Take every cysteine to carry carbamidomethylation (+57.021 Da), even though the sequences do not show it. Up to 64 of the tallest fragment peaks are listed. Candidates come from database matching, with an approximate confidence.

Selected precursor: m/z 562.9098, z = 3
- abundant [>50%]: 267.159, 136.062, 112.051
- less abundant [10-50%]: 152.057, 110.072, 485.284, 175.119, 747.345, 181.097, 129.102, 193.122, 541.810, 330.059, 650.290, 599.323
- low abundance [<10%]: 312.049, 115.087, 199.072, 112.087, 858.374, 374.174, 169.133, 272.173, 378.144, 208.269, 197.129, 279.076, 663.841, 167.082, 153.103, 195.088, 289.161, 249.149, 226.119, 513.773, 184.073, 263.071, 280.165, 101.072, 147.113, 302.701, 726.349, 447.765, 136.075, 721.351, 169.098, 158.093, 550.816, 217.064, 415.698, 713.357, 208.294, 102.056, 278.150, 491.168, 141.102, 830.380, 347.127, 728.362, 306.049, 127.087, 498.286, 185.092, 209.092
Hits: no reliable match
Precursor neutral mass: 1685.708 Da

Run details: The sample was prepared from Neurospora crassa. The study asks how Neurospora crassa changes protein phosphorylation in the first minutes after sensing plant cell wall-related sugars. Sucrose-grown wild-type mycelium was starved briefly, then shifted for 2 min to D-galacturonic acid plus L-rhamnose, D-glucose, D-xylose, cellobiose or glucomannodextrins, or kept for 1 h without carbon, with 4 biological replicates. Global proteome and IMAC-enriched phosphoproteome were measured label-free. Acquired on Q Exactive.